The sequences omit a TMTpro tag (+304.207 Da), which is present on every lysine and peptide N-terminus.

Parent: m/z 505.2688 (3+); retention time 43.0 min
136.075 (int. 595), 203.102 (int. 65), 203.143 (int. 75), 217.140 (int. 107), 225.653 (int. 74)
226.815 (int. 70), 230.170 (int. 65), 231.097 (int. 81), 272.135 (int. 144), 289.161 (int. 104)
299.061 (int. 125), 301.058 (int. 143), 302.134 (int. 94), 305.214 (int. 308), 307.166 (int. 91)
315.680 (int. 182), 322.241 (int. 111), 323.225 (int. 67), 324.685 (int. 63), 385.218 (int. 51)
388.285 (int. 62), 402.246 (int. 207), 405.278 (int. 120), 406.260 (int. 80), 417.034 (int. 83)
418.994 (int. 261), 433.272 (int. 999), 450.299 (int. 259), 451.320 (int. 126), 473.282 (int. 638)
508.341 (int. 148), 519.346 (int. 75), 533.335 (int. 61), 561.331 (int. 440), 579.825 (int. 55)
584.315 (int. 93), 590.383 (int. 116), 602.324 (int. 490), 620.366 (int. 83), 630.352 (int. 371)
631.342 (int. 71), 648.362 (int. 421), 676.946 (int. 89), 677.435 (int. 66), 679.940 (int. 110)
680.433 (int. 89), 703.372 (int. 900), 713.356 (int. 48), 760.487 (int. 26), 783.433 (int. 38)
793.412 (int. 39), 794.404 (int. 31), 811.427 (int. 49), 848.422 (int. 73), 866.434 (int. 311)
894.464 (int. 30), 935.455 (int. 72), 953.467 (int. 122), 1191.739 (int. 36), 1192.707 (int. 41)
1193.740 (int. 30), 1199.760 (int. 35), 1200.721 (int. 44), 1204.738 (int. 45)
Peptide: QQSYTEALNR [0.99]
Mass error: -0.8 ppm; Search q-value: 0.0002; From protein: Uncharacterized protein (Bd0161, Q6MRC7); Location: 402-411; Organism: Bdellovibrio bacteriovorus; Measured neutral mass: 1512.785 Da
Marked peaks: imm Y = 136.075, int TE-CO = 203.102, int TE = 231.097, y2-NH3 = 272.135, y2 = 289.161, int TEA = 302.134, intact tag = 305.214, y3-NH3 = 385.218, y3 = 402.246, a1 = 405.278, b1 = 433.272, y4 = 473.282, a2 = 533.335, b2 = 561.331, y5-H2O = 584.315, y5 = 602.324, a3 = 620.366, b3-H2O = 630.352, b3-NH3 = 631.342, b3 = 648.362, y6 = 703.372, a4 = 783.433, b4-H2O = 793.412, b4-NH3 = 794.404, b4 = 811.427, y7-H2O = 848.422, y7 = 866.434, b5-H2O = 894.464, y8-H2O = 935.455, y8 = 953.467

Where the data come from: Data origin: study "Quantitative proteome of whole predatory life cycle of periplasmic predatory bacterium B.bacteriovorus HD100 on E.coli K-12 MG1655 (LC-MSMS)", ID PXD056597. Sample source (organism): Bdellovibrio bacteriovorus HD100. The digest was prepared with trypsin. Source instrument: Orbitrap Fusion Lumos.